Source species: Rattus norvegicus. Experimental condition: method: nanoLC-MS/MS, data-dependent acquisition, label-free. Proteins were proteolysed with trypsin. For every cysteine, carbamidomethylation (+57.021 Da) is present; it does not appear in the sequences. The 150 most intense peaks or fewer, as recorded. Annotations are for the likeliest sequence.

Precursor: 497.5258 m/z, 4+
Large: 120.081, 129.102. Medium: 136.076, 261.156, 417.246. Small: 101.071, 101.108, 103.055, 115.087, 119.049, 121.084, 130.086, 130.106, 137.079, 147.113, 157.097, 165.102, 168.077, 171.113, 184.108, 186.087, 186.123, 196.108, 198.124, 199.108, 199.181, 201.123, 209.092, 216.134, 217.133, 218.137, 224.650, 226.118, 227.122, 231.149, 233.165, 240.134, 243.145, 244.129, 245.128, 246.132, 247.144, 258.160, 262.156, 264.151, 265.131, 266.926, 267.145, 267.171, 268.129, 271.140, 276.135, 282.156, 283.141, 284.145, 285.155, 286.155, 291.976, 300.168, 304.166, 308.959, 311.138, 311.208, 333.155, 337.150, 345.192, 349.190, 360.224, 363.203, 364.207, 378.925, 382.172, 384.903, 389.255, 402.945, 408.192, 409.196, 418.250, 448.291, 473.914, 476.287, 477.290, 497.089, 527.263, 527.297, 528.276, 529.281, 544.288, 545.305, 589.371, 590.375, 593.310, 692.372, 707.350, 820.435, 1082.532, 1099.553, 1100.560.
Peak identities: 101.07 -> imm(Q) | 101.11 -> imm(K) | 120.08 -> imm(F) | 121.08 -> imm(F) 13C | 129.10 -> y1-H2O | 130.09 -> y1-NH3 | 130.11 -> y1-H2O 13C | 136.08 -> imm(Y) | 137.08 -> imm(Y) 13C | 147.11 -> y1 | 157.10 -> GV internal | 186.09 -> QG internal | 186.12 -> GK internal | 198.12 -> b2-H2O | 199.11 -> b2-NH3 | 216.13 -> b2 | 217.13 -> PF-CO internal | 218.14 -> PF-CO internal 13C | 243.15 -> y2-H2O | 244.13 -> y2-NH3 | 245.13 -> PF internal | 246.13 -> PF internal 13C | 261.16 -> y2 | 262.16 -> y2 13C | 271.14 -> GVN internal | 276.14 -> FQ internal | 285.16 -> ING internal | 300.17 -> NGK internal | 311.14 -> FY internal | 333.16 -> FQG internal | 345.19 -> b3-H2O | 360.22 -> y3 | 363.20 -> b3 | 364.21 -> b3 13C | 389.26 -> KFL internal | 408.19 -> PFY internal | 409.20 -> PFY internal 13C | 417.25 -> y4 | 418.25 -> y4 13C | 448.29 -> a4 | 476.29 -> b4 | 477.29 -> b4 13C | 528.28 -> y5-NH3 | 529.28 -> y5-NH3 13C | 545.31 -> y5 | 589.37 -> b5 | 590.38 -> b5 13C | 692.37 -> y6 | 1082.53 -> y9-NH3 | 1099.55 -> y9 | 1100.56 -> y9 13C
Rank 1: SKFLINGKPFYFQGVNK (very high)
Formula: C96H143N23O23 | Theoretical neutral mass: 1986.0727 Da | Intensity explained: 80% | Bonds covered: 11 of 16 | Neutral mass: 1986.074 Da | Order not shown by the fragments: S1-K2, N6-K8, P9-Y11